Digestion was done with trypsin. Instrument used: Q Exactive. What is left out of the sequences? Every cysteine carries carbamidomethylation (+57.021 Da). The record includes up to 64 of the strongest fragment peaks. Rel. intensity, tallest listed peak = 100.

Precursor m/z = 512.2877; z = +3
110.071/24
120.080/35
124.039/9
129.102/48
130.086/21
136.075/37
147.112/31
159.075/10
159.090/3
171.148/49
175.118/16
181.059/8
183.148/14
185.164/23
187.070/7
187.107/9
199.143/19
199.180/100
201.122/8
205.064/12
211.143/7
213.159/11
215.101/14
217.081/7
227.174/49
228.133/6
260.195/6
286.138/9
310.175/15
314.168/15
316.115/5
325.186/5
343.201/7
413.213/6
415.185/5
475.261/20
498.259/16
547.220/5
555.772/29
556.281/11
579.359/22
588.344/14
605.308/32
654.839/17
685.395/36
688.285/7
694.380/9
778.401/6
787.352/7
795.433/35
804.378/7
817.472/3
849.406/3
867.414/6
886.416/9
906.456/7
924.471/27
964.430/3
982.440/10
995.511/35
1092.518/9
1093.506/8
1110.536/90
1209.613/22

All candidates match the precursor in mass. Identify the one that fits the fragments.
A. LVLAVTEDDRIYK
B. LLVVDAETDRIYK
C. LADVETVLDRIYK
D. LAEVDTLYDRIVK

B, peptide LLVVDAETDRIYK.

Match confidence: 99%
Fragment assignments: 147.11 -> y1; 310.18 -> y2; 579.36 -> y4; 694.38 -> y5; 795.43 -> y6; 924.47 -> y7; 995.51 -> y8; 498.26 -> y8^2; 1110.54 -> y9; 555.77 -> y9^2; 1209.61 -> y10; 605.31 -> y10^2; 654.84 -> y11^2; 227.17 -> b2; 129.10 -> y1-18; 130.09 -> y1-17; 778.40 -> y6-17; 906.46 -> y7-18; 1092.52 -> y9-18; 1093.51 -> y9-17; 199.18 -> a2; 159.08 -> DA-28 internal; 171.15 -> VV-28 internal; 185.16 -> LV-28 internal; 187.07 -> DA internal; 187.11 -> VD-28 internal; 199.14 -> VV internal; 213.16 -> LV internal; 215.10 -> VD internal; 217.08 -> TD internal; 286.14 -> VDA internal; 314.17 -> VVD internal; 316.12 -> DAE internal; 136.08 -> Y immonium